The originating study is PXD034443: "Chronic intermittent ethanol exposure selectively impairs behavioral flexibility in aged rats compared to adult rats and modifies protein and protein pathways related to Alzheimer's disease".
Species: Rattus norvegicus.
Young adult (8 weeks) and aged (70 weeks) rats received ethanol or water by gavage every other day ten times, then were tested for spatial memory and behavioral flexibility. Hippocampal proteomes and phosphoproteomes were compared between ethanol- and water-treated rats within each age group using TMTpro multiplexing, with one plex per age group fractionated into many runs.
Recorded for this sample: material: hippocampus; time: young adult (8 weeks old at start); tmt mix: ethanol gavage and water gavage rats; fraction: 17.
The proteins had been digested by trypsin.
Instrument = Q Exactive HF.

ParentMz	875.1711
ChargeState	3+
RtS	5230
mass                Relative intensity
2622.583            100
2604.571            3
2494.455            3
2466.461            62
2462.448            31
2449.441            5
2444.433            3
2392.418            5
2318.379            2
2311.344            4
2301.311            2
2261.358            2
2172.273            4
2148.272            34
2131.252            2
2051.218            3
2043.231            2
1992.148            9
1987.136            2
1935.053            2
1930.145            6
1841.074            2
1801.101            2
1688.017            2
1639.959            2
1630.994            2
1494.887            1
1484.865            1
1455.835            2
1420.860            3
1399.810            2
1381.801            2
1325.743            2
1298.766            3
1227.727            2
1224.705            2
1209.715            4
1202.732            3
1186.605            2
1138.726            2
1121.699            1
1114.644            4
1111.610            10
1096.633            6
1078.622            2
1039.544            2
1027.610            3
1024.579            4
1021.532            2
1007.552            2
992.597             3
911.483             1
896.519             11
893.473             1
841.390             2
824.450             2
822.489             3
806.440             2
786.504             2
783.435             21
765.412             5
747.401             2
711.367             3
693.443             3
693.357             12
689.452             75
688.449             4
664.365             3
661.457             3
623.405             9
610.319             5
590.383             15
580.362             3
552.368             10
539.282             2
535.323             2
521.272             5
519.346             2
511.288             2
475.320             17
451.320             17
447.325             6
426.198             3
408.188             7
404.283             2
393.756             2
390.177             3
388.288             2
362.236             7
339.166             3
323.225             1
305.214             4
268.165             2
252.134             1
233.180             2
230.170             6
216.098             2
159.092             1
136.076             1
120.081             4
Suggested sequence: [TMTpro]-TLAVPPGSSIATLSQLC[Carbamidomethyl]ATK[TMTpro]
Probability: 99%
Modifications: a TMTpro tag on the N-terminus, carbamidomethylation on C17 and a TMTpro tag on K20
Calculated monoisotopic mass: 2622.4912 Da
Error: +0.1 ppm
Source protein: Ras and Rab interactor 1 (Rin1, P97680)
Neutral mass: 2622.491 Da
Peak assignments: 451.320 y1, 552.368 y2, 623.405 y3, 783.435 y4, 896.519 y5, 1024.579 y6, 1111.610 y7, 1224.705 y8, 1325.743 y9, 1935.053 y16, 519.346 b2, 590.383 b3, 689.452 b4, 786.504 b5, 1027.610 b8, 1114.644 b9, 1227.727 b10, 1298.766 b11, 1399.810 b12, 1841.074 b16, 1007.552 y6-NH3, 1096.633 b9-H2O, 1209.715 b10-H2O, 1381.801 b12-H2O, 1494.887 b13-H2O, 661.457 a4, 252.134 int. PPG, 268.165 int. AVP, 339.166 int. PPGS, 426.198 int. PPGSS, 539.282 int. PPGSSI, 305.214 cleaved tag
Apparently also in the isolation window: [TMTpro]-GIPPLSLRPANPLGIEIEK[TMTpro], charge 3, m/z 874.87; its peaks: 475.320 b2, 580.362 y2, 693.443 y3, 822.489 y4, 992.597 y6, 1138.726 b8, 1202.732 y8, 1420.860 b11, 1484.865 y11, 1630.994 b13, 1688.017 b14, 1801.101 b15, 1930.145 b16, 2043.231 b17, 2051.218 y16, 2148.272 y17, 2172.273 b18, 2261.358 y18